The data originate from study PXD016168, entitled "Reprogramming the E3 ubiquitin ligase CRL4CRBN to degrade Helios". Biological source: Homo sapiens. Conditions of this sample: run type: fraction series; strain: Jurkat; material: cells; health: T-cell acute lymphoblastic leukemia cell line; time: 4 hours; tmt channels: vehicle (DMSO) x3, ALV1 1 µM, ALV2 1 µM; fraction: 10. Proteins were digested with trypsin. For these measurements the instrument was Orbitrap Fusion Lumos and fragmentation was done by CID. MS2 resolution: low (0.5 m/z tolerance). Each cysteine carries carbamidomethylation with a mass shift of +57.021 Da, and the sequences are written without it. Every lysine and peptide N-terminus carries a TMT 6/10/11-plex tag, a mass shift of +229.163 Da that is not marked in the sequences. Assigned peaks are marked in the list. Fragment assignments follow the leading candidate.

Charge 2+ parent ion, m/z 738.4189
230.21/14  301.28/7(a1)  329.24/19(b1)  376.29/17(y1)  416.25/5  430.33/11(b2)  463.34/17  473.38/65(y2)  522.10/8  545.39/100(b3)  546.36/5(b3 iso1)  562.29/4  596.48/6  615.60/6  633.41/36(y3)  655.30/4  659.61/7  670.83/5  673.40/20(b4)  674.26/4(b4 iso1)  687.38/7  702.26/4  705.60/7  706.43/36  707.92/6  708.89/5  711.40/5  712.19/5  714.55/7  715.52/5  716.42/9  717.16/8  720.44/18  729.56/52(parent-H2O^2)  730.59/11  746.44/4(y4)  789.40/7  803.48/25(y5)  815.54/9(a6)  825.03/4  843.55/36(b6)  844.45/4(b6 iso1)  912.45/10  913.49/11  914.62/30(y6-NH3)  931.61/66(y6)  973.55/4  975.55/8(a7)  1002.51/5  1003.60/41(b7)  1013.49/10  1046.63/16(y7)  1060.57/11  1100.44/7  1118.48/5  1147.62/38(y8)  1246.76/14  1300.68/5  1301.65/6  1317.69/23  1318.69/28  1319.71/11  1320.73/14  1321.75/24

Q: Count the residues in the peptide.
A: Residues: 9.

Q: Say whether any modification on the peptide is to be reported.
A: The answer is no.

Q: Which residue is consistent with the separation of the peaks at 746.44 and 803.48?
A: Between the peaks lies a gap of 57.04, matching glycine (G), for which the residue mass is 57.02.

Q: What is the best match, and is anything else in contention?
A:
  VTDQGICPK (0.99)

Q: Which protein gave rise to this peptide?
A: E3 ubiquitin-protein ligase TRIM41 (TRIM41, Q8WV44), residues 221 to 229.

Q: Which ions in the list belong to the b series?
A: b1, b2, b3, b4, b6 and b7.